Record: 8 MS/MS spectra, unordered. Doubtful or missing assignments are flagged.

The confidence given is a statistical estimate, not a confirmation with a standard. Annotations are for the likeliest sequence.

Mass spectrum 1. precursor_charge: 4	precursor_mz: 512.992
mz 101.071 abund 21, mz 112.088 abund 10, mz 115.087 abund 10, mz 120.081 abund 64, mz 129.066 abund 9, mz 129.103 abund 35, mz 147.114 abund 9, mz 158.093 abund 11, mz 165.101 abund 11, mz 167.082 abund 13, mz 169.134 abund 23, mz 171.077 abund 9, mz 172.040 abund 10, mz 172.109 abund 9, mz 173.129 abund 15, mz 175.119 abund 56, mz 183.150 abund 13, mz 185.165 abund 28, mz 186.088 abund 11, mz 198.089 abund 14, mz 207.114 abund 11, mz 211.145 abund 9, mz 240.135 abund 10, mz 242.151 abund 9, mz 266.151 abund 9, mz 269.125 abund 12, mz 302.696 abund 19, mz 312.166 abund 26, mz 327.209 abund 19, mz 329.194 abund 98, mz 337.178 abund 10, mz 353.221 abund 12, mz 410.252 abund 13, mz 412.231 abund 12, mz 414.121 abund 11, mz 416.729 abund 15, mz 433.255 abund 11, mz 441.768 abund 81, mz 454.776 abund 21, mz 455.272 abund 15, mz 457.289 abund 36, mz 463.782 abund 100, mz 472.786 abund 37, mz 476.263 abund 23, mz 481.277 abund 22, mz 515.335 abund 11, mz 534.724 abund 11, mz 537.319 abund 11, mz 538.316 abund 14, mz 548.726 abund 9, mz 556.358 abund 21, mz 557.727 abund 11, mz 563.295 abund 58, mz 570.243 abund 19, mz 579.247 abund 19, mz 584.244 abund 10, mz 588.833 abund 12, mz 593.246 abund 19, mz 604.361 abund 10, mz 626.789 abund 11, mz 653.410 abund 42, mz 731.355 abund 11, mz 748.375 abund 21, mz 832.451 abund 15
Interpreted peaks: no assignments
Top candidate: no reliable match

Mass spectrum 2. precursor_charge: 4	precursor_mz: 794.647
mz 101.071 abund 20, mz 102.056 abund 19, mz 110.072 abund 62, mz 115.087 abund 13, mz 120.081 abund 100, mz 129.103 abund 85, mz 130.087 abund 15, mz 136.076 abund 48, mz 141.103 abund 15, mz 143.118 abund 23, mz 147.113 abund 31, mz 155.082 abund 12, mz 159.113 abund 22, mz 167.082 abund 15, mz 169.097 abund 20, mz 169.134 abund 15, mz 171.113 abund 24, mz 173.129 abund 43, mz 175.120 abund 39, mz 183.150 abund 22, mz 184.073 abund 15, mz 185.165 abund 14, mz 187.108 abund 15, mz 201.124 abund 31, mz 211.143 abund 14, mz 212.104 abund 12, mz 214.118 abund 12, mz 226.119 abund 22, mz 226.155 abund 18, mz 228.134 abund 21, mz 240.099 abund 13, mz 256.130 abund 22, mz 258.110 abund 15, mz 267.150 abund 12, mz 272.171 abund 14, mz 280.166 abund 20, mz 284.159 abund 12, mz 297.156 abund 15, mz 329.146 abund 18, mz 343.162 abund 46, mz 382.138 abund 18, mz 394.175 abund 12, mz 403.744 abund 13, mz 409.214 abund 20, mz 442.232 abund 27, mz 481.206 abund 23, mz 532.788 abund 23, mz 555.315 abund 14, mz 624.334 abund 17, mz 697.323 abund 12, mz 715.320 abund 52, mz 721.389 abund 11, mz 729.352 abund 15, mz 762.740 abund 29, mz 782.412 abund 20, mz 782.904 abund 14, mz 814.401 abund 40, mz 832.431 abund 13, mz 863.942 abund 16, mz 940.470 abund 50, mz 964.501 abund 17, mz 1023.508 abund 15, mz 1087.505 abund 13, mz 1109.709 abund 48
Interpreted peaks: 147.11 is y1 +K, 394.18 is y3 +C[Carbamidomethyl]S, 481.21 is y4 +S, 715.32 is y6 +PH, 940.47 is y8 +PK, 1087.51 is y9 +M[Oxidation], 729.35 is y12^2+ +EQL, 814.40 is y14^2+ +GI, 863.94 is y15^2+ +V, 228.13 is b2 +IN, 343.16 is b3 +D, 442.23 is b4 +V, 555.32 is b5 +I, 129.10 is y1-H2O, 130.09 is y1-NH3, 1023.51 is y9-CH4SO, 624.33 is b6-H3PO4, 721.39 is b7-H3PO4, 329.15 is internal NDV, 101.07 is imm. Q, 102.06 is imm. E, 110.07 is imm. H
Top candidate: INDVIS[Phospho]PLESVSIVGIEQLM[Oxidation]PKPHSC[Carbamidomethyl]SK selected as M+2 (prob. 50%); else INDVISPLES[Phospho]VSIVGIEQLM[Oxidation]PKPHSC[Carbamidomethyl]SK selected as M+2 (prob. 25%); else INDVISPLESVS[Phospho]IVGIEQLM[Oxidation]PKPHSC[Carbamidomethyl]SK selected as M+2 (prob. 25%)
Source protein: SAM and PH domain-containing protein (ham-9, Q7S041)

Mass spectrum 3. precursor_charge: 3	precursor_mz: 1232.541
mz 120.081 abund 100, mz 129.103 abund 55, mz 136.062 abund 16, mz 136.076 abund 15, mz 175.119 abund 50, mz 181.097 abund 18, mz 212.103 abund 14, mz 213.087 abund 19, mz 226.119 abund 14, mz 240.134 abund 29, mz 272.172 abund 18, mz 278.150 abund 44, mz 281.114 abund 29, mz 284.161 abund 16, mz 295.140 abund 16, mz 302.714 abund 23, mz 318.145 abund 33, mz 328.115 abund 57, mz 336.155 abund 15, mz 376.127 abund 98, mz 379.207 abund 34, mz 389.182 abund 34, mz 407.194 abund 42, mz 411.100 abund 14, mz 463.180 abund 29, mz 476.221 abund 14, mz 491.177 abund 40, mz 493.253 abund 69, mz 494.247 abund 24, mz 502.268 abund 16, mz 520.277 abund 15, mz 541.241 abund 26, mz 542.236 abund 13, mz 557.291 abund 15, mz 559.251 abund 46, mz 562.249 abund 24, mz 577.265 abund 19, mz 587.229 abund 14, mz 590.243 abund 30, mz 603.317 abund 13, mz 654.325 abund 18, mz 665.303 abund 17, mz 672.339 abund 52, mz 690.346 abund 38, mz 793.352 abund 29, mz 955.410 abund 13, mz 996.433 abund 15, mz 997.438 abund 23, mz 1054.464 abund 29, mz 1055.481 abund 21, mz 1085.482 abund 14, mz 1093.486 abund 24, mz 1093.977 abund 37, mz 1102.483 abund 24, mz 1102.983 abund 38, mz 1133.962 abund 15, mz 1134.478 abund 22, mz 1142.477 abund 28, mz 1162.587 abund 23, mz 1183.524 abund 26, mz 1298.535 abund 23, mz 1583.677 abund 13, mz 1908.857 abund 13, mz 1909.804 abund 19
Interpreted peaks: 175.12 is y1 +R, 379.21 is y3 +GF, 493.25 is y4 +N, 665.30 is y6 +GD, 793.35 is y8 +GA, 997.44 is y10 +GF, 1054.46 is y11 +G, 1183.52 is y12 +E, 1298.54 is y13 +D, 1583.68 is y16 +GLD, 1142.48 is y22^2+, 336.16 is b3 +STF, 407.19 is b4 +A, 996.43 is y20-H3PO4^2+, 1093.49 is y22-H3PO4^2+, 1133.96 is y22-NH3^2+, 318.15 is b3-H2O, 389.18 is b4-H2O, 476.22 is b5-H2O, 577.27 is b6-H2O, 690.35 is b7-H2O, 328.12 is internal PDD, 376.13 is internal PPT[Phospho], 491.18 is internal PDDY, 590.24 is internal PDDYV, 120.08 is imm. F, 136.08 is imm. Y
Top candidate: STFASTIIPDDYVPPT[Phospho]PNNGLDDEGGFGAGDNGFR selected as M+2 (prob. 50%); else STFASTIIPDDYVPPT[Phospho]PNN[Deamidated]GLDDEGGFGAGDNGFR selected as M+1 (prob. 15%); else STFAST[Phospho]IIPDDYVPPTPNNGLDDEGGFGAGDNGFR selected as M+2 (prob. 10%); else STFASTIIPDDY[Phospho]VPPTPNNGLDDEGGFGAGDNGFR selected as M+2 (prob. 10%); else another sequence or form (prob. 15%)
Source protein: Vacuolar protein sorting-associated protein 17 (NCU07020, Q7S9B5)

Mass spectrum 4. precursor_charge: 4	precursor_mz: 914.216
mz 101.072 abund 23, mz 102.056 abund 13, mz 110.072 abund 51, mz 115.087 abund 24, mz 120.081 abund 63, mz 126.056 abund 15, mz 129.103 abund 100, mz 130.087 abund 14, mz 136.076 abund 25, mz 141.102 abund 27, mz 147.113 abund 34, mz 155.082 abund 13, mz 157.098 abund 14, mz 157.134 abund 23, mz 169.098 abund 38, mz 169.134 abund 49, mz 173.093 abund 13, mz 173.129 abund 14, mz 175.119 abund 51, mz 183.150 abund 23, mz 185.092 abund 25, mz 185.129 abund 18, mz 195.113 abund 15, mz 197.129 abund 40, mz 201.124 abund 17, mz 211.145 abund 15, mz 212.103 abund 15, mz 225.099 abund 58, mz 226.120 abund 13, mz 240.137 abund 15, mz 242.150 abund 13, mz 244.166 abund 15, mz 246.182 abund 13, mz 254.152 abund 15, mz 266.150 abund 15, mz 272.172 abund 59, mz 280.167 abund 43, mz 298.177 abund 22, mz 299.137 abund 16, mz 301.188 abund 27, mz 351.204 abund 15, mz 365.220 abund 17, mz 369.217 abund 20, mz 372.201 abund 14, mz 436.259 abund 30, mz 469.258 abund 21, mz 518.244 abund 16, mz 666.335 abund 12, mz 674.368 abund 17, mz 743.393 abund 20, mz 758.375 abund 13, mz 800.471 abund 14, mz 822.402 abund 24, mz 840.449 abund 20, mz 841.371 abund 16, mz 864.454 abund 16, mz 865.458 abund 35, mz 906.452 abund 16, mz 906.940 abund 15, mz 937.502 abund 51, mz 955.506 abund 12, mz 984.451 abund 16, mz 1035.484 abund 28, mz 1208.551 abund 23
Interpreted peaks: 175.12 is y1 +R, 272.17 is y2 +P, 841.37 is y7, 1035.48 is y9 +PP, 518.24 is y9^2+, 225.10 is b2 +SH, 1208.55 is b10, 758.38 is b13^2+ +PPL, 822.40 is b14^2+ +Q, 906.45 is b16^2+ +PA, 743.39 is y7-H3PO4, 372.20 is y7-H3PO4^2+, 840.45 is y8-H3PO4, 937.50 is y9-H3PO4, 469.26 is y9-H3PO4^2+, 266.15 is internal PAP, 280.17 is internal PVT-H2O, 298.18 is internal PVT, 365.22 is internal PAPV, 369.22 is internal PVTA, 436.26 is internal QPPL, 101.07 is imm. Q, 110.07 is imm. H, 136.08 is imm. Y
Top candidate: SHPQTYHTQQPPLQPAPVPVTAIQPPPPAHS[Phospho]PR selected as M+2 (prob. 90%)
PTMs: phosphorylation on S31
Source protein: C2H2-type domain-containing protein (NCU04423, Q7RZ51)
Order taken from the database: S1-H2, P3-Q10, P11-L13, P15-A16, P17-Q24, P27-S31

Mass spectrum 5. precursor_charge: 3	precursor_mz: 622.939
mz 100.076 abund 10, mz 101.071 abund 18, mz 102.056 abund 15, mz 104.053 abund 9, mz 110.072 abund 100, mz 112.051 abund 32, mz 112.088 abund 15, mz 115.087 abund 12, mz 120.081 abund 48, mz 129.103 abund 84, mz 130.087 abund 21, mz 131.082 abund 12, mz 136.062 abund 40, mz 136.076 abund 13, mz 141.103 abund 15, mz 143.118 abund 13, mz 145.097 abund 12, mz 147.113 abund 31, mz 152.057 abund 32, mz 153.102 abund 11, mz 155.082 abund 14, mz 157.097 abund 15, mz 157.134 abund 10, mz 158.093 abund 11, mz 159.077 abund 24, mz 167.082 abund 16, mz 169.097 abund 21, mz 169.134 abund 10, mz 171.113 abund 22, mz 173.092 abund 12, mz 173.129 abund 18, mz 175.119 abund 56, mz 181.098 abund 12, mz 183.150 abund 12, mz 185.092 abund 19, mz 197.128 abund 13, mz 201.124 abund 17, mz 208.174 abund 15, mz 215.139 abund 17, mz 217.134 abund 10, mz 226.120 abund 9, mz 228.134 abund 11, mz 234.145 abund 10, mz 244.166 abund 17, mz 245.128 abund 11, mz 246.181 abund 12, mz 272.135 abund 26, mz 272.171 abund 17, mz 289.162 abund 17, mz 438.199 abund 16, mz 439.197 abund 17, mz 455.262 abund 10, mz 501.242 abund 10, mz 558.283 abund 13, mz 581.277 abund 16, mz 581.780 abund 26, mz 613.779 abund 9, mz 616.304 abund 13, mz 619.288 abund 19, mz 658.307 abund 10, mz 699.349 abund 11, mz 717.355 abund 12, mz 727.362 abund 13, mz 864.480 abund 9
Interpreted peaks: 147.11 is y1 +K, 244.17 is y2 +P, 616.30 is b6, 717.36 is b7 +T, 613.78 is b11^2+, 129.10 is y1-H2O, 130.09 is y1-NH3, 157.10 is y3-H3PO4^2+, 699.35 is b7-H2O, 101.07 is imm. Q, 102.06 is imm. E, 110.07 is imm. H, 112.09 is imm. R-NH3
Top candidate: RSDSVATHQEDQTS[Phospho]PK selected as M+1 (prob. 45%); else RSDSVATHQEDQT[Phospho]SPK selected as M+1 (prob. 20%); else another sequence or form (prob. 35%)

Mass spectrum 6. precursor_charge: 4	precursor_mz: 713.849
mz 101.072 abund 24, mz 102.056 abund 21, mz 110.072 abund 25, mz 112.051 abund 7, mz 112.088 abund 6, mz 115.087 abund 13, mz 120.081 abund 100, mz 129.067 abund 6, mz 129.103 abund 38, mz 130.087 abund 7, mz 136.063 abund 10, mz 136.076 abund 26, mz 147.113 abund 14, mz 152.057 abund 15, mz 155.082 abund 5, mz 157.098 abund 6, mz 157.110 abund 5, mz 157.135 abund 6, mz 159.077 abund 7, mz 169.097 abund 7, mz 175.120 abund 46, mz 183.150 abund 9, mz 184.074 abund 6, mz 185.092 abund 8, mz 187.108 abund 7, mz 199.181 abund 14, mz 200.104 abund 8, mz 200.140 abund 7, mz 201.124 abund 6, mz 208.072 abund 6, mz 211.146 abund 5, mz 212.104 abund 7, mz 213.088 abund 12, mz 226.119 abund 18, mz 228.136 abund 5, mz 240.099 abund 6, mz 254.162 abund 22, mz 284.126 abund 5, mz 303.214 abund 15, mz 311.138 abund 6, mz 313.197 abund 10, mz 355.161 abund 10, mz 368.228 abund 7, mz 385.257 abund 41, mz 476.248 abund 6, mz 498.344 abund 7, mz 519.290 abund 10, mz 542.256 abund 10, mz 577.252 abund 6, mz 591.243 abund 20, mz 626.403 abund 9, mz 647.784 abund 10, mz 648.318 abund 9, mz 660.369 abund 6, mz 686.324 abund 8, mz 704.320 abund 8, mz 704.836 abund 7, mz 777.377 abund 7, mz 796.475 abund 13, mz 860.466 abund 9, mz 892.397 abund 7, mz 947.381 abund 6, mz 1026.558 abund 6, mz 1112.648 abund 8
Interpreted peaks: 175.12 is y1 +R, 385.26 is y3 +PL, 498.34 is y4 +I, 626.40 is y5 +Q, 860.47 is y7 +SM[Oxidation], 254.16 is b2 +RP, 947.38 is b7, 591.24 is b9^2+ +PH, 647.78 is b10^2+ +I, 704.32 is b11^2+ +I, 157.11 is y1-H2O, 368.23 is y3-NH3, 796.48 is y7-CH4SO, 686.32 is b6-H3PO4, 542.26 is b9-H3PO4^2+, 183.15 is internal IP-CO, 211.15 is internal IP, 226.12 is internal PQ, 355.16 is internal PQE, 101.07 is imm. Q, 102.06 is imm. E, 110.07 is imm. H, 112.09 is imm. R-NH3, 120.08 is imm. F, 136.08 is imm. Y
Top candidate: RPS[Phospho]FTDYPHIIPQETQSM[Oxidation]QIPLR selected as M+2 (prob. 50%); else RPSFT[Phospho]DYPHIIPQETQSM[Oxidation]QIPLR selected as M+2 (prob. 40%); else RPSFTDY[Phospho]PHIIPQETQSM[Oxidation]QIPLR selected as M+2 (prob. 10%)
Source protein: DUF7514 domain-containing protein (NCU08391, V5IPP0)

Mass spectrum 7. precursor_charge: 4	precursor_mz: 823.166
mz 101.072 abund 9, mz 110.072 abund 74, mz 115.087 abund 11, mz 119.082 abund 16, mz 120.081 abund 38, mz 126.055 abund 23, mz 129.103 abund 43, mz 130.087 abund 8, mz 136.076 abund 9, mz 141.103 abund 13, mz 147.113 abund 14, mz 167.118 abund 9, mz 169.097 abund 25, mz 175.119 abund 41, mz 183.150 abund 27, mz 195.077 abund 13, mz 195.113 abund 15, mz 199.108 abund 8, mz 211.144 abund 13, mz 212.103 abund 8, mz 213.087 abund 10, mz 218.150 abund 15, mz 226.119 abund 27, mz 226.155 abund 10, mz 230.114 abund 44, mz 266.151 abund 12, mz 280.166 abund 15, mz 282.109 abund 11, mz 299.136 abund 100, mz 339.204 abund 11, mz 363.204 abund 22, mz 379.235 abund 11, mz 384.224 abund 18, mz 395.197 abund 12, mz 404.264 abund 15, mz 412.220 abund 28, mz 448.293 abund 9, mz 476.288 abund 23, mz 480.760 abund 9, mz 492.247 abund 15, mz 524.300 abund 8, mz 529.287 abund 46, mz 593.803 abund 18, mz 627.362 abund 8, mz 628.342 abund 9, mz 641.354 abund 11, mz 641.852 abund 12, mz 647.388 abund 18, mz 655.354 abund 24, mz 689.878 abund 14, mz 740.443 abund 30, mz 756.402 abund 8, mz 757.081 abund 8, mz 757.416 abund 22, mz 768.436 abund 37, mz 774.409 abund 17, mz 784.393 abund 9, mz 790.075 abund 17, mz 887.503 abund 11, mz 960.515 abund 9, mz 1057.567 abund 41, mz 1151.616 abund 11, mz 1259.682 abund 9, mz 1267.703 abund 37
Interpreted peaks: 147.11 is y1 +K, 655.35 is b6, 768.44 is b7 +L, 1259.68 is b12, 129.10 is y1-H2O, 130.09 is y1-NH3, 628.34 is y12-H3PO4^2+, 627.36 is a6, 740.44 is a7, 101.07 is imm. Q, 110.07 is imm. H, 120.08 is imm. F
Top candidate: SRPVSQLPPPAEPISSSGFPS[Phospho]PATTHAHLNK selected as M+2 (prob. 35%); else SRPVSQLPPPAEPISSSGFPSPAT[Phospho]THAHLNK selected as M+2 (prob. 5%); else SRPVSQLPPPAEPISSSGFPSPATT[Phospho]HAHLNK selected as M+2 (prob. 5%); else another sequence or form (prob. 55%)

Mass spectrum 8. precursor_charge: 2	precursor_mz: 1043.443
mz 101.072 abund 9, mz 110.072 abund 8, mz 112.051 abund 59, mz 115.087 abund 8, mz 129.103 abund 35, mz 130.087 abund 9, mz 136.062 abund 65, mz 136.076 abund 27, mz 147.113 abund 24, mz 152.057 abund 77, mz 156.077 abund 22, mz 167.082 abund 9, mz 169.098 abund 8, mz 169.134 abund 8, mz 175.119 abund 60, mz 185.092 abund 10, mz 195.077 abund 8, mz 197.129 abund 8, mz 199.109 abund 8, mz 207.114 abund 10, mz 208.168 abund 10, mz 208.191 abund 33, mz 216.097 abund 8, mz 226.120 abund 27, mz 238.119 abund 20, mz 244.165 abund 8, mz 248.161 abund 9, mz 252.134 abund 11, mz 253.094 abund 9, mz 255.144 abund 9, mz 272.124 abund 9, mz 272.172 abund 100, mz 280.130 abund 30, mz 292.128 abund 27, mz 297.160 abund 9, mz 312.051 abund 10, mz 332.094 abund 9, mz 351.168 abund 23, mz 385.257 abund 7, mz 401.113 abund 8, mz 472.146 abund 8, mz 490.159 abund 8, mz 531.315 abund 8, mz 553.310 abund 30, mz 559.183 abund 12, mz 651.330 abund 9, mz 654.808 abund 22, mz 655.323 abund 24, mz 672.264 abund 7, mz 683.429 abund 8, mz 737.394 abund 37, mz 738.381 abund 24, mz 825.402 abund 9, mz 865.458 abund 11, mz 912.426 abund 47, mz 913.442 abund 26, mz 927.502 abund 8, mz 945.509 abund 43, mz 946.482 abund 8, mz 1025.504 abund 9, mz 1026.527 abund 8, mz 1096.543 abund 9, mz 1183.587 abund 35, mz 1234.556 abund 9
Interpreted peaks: 147.11 is y1 +K, 248.16 is y2 +T, 651.33 is y6, 825.40 is y8 +SS, 912.43 is y9 +S, 1025.50 is y10 +I, 1096.54 is y11 +A, 1183.59 is y12 +S, 129.10 is y1-H2O, 130.09 is y1-NH3
Top candidate: NSSM[Oxidation]DS[Phospho]AISAISSSSNTTTK selected as M+1 (prob. 55%); else NS[Phospho]SM[Oxidation]DSAISAISSSSNTTTK selected as M+1 (prob. 15%); else NSS[Phospho]M[Oxidation]DSAISAISSSSNTTTK selected as M+1 (prob. 15%)
Source protein: Rho GAP domain-containing protein (NCU02524, Q7SHT9)

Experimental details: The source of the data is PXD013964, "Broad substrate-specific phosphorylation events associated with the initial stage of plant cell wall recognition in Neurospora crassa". The sample under study is from Neurospora crassa. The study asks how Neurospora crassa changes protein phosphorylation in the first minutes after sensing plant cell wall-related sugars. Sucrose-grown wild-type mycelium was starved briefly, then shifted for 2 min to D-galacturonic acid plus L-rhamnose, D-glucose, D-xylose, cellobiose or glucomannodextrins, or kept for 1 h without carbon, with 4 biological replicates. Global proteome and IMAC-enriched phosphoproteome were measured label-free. Digestion of the proteins employed trypsin. Mass spectrometer used: Q Exactive.